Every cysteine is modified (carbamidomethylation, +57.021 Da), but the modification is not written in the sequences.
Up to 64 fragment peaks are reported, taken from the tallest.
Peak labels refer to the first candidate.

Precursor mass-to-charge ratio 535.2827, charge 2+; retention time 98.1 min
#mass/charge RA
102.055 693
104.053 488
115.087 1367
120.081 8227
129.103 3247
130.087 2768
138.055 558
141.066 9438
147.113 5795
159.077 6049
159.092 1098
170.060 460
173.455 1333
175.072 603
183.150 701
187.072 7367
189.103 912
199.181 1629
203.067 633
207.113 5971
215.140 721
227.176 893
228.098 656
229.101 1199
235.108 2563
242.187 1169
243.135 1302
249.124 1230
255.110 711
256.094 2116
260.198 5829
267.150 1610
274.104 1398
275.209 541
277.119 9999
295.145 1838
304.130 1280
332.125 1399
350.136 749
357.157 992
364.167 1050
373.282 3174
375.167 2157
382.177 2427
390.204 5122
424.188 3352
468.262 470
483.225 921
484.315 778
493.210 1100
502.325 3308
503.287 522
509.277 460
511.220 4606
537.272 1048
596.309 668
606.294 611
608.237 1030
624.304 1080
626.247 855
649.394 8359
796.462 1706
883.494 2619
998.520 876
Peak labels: y1 = 147.113 | y2 = 260.198 | y3 = 373.282 | y4 = 502.325 | y5 = 649.394 | y6 = 796.462 | y7 = 883.494 | y8 = 998.520 | b2 = 187.072 | b3 = 274.104 | y1-H2O = 129.103 | y1-NH3 = 130.087 | y2-H2O = 242.187 | y4-H2O = 484.315 | b3-H2O = 256.094 | a2 = 159.077 | int. DS-CO = 175.072 | int. II-CO = 199.181 | int. DS = 203.067 | int. SF-CO = 207.113 | int. EI-CO = 215.140 | int. II = 227.176 | int. SF = 235.108 | int. EI = 243.135 | int. FE-CO = 249.124 | int. FF-CO = 267.150 | int. FE = 277.119 | int. FF = 295.145 | int. DSF-H2O = 332.125 | int. DSF = 350.136 | int. SFF-H2O = 364.167 | int. SFF = 382.177 | int. FEI = 390.204 | int. FFE = 424.188 | int. FEII = 503.287 | int. SFFE = 511.220 | int. FFEI = 537.272 | imm. E = 102.055 | imm. F = 120.081
Best match: ADSFFEIIK
Certainty: confident
PTMs: none; Explained intensity: 79%; Bonds covered: 8 of 8; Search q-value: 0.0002; Species: Fusobacterium nucleatum; Measured neutral mass: 1068.551 Da; Order taken from the database: none

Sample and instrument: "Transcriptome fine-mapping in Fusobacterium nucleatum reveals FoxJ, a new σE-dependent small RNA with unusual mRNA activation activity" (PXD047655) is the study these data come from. The analysed material came from Fusobacterium nucleatum subsp. nucleatum ATCC 23726. Recorded for this sample: strain: ATCC 23726; material: cells; genome: NZ_CP028109.1. The peptides result from digestion with trypsin. Mass spectrometer: Orbitrap Fusion. Fragmentation method: HCD.